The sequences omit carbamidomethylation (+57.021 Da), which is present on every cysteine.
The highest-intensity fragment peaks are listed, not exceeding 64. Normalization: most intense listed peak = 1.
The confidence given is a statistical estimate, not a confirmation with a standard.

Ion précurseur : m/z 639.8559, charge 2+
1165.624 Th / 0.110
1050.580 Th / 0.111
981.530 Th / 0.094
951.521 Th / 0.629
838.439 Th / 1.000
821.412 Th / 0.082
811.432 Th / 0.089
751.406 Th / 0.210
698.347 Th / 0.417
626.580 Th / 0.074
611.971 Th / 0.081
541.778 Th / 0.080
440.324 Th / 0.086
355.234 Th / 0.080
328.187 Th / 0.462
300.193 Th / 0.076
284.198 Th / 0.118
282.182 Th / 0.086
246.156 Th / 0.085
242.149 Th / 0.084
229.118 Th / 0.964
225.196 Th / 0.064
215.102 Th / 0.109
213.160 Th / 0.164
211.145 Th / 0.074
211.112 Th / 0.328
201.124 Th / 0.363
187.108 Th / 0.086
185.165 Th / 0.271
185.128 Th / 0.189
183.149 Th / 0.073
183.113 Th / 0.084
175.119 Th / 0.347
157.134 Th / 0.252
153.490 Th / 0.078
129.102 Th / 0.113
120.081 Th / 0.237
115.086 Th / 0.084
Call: LDVLSNTTFLR
ID confidence: 99%
PTMs: none
Formula: C57H95N15O18
Calculated mass: 1277.6980 Da
Precursor mass error: -0.6 ppm
Cleavages seen: 6 of 10
Residues whose order the peaks leave open: N6-L10
Fragment matches: [(120.081, "F immonium"), (175.119, "y1+"), (185.165, "int(VL-CO)"), (187.108, "int(DV-CO)"), (201.124, "a2+"), (211.112, "b2-H2O+"), (213.160, "int(VL)"), (215.102, "int(DV)"), (229.118, "b2+"), (300.193, "a3+"), (328.187, "b3+"), (751.406, "y6+"), (821.412, "y7-NH3+"), (838.439, "y7+"), (951.521, "y8+"), (1050.580, "y9+"), (1165.624, "y10+")]

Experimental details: Species of origin: Cupriavidus necator H16. Promoter pull-down assays with crude protein extracts of a Ralstonia eutropha (Cupriavidus necator) H16-derived PHA copolymer-producing strain were used to find putative transcriptional regulators of the phasin gene phaP1 and the depolymerase genes phaZ3 and phaZ5. Extracts came from the growth phase (24 h, basal PHA) and the PHA-accumulation phase (72 h) on canola oil. Sample details: strain: Re2058/pCB113 (derived from H16); material: promoter pull-down eluate from crude protein extract; medium: mineral salts medium with canola oil and urea; treatment: promoter DNA pull-down. Digestion: trypsin. Spectra from Q Exactive HF. These are deconvoluted peaks, so an ion of higher charge, the precursor included, can appear at its 1+ m/z.